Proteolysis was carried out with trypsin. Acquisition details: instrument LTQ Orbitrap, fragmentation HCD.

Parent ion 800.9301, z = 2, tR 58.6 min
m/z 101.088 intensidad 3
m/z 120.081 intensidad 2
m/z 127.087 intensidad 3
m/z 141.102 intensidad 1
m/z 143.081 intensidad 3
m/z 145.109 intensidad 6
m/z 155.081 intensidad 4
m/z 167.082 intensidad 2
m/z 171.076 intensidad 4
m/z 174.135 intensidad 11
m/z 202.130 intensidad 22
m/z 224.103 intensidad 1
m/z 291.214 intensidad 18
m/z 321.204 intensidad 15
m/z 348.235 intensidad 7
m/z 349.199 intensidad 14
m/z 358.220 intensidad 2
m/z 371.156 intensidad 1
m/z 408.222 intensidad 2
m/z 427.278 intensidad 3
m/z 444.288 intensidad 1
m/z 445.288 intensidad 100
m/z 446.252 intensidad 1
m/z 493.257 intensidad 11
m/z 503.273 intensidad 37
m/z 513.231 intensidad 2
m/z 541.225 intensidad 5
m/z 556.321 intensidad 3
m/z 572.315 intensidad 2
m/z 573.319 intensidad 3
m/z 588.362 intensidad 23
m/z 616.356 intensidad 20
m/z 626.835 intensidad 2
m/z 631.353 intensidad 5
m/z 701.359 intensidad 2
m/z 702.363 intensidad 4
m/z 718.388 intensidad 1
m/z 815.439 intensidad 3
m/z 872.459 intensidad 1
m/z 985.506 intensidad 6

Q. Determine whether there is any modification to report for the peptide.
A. Yes. Mods: an iTRAQ 4-plex tag on the N-terminus, oxidation on P6 and an iTRAQ 4-plex tag on K14.

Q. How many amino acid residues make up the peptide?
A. Peptide length = 14 residues.

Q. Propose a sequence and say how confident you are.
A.
1. [iTRAQ4plex]-GFPGLP[Oxidation]GPSGEPGK[iTRAQ4plex] (probable)

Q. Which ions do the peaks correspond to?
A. 291.214 y1, 348.235 y2, 445.288 y3, 631.353 y5, 718.388 y6, 815.439 y7, 408.222 y7^2, 872.459 y8, 985.506 y9, 493.257 y9^2, 626.835 y12^2, 202.130 b1, 349.199 b2, 446.252 b3, 503.273 b4, 616.356 b5, 427.278 y3-H2O, 556.321 y4-H2O, 701.359 y6-NH3, 174.135 a1, 321.204 a2, 588.362 a5, 127.087 internal PG-CO, 143.081 internal P[Oxidation]G-CO, 155.081 internal PG, 171.076 internal P[Oxidation]G, 371.156 internal PSGE, 541.225 internal P[Oxidation]GPSGE, 120.081 Imm-F, 145.109 whole tag

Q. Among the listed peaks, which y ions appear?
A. y1, y2, y3, y5, y6, y7, y8, y9 and y12.

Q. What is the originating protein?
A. Collagen alpha-1(II) chain (COL2A1, P02458), residues 993 to 1006; number of other genes with the same peptide: 1.

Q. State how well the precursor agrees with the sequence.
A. The error is -2.7 ppm, given a calculated m/z of 800.9323.

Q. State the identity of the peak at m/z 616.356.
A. For m/z 616.356, the assignment is b5: the first 5 residues (GFPGL), charge 1+.